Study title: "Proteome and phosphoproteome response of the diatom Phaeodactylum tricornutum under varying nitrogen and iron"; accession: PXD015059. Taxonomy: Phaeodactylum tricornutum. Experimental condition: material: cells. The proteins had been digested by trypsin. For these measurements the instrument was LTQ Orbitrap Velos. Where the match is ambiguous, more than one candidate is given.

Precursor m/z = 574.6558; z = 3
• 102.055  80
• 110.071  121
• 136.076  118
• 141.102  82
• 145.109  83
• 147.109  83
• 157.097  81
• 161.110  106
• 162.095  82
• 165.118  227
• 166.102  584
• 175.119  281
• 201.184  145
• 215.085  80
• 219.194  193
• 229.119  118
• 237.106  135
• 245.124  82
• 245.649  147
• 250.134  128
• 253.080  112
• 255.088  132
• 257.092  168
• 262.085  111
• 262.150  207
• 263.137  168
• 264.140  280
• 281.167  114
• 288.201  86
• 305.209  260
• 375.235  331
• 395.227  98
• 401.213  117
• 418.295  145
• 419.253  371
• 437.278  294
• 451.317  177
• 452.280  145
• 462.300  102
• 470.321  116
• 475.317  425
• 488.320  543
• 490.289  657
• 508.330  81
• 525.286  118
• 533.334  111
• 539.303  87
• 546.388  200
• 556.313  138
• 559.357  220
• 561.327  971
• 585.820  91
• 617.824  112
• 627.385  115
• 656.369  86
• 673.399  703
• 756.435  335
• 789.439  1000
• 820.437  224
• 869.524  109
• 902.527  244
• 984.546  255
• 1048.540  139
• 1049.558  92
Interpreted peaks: 175.119 [y_1 +R], 262.150 [y_2 +S], 375.235 [y_3 +L], 488.320 [y_4 +I], 559.357 [y_5 +A], 673.399 [y_6 +N], 820.437 [y_7 +M(+15.99)], 1048.540 [y_9 +DL], 419.253 [b_1 +(+304.21)-N], 490.289 [b_2 +A], 561.327 [b_3 +A], 789.439 [b_5 +LD], 902.527 [b_6 +L], 1049.558 [b_7 +M(+15.99)], 245.124 [y_2-NH3], 656.369 [y_6-NH3], 756.435 [y_7-CH4SO], 869.524 [y_8-CH4SO], 984.546 [y_9-CH4SO], 462.300 [a_2], 533.334 [a_3], 229.119 [int. LD], 262.085 [int. M(+15.99)N]
Best hit: (+304.21)-NAALDLM(+15.99)NAILSR
Est. probability: 0.99
Formula: C66[13C]7H128N21[15N]O23S; Monoisotopic mass: 1720.9449 Da; Mass error: +0.4 ppm; Intensity explained: 54%; Bond coverage: 12 of 12; Organism: Phaeodactylum tricornutum; Neutral mass: 1720.946 Da; Order not shown by the fragments: none